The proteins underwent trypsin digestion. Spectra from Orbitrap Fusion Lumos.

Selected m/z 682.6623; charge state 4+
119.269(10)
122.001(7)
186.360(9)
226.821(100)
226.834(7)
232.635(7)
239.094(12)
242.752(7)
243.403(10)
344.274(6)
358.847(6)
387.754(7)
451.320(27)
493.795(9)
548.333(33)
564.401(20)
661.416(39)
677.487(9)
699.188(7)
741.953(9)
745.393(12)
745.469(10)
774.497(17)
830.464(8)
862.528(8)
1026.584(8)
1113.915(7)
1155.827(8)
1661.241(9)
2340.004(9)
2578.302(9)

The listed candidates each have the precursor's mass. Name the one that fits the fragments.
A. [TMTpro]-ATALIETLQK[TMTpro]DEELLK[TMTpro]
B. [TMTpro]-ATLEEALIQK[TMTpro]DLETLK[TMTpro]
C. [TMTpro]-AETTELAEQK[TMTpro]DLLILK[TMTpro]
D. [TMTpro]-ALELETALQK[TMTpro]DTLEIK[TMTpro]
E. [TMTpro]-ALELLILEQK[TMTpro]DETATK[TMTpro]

A fits best. Ion matches (b and y): 8 for A, 2 for B, 3 for C, 2 for D and 1 for E.

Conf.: high, 99%
Peaks accounted for: y1 = 451.32, b3 = 548.33, y2 = 564.40, b4 = 661.42, y3 = 677.49, y7^2 = 741.95, b5 = 774.50, y9^2 = 862.53